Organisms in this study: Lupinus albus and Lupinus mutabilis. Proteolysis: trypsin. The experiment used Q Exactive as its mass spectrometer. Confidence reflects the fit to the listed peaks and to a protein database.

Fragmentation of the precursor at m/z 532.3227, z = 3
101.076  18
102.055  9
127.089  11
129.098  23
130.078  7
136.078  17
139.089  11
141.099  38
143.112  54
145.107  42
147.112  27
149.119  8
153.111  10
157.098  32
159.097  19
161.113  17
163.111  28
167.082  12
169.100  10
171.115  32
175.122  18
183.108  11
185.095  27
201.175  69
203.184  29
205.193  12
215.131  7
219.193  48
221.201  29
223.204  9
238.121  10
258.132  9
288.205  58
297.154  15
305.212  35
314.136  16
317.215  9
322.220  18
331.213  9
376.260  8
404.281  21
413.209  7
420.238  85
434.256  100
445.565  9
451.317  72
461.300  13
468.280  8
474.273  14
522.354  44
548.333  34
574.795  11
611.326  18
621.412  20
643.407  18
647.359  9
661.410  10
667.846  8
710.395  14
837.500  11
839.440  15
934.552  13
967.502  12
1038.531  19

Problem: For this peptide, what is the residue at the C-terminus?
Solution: Lysine [K].

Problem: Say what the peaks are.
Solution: 451.317: y1 | 522.354: y2 | 621.412: y3 | 837.500: y5 | 934.552: y6 | 548.333: b2 | 661.410: b3 | 331.213: b3^2+ | 643.407: b3-H2O | 102.055: imm(E) | 305.212: intact tag

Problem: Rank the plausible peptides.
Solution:
1. DK(itraq8)IPSEVAK(itraq8) [0.99]

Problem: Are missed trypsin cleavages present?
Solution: The missed-cleavage count is 1, with no cut after K2.

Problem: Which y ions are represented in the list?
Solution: y1, y2, y3, y5 and y6.

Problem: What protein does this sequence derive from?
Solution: Heat shock 70 kDa protein, mitochondrial (Lalb_Chr18g0060311, A0A6A4NS75, Lupinus albus), residues 600 to 608; number of other genes with the same peptide: 2.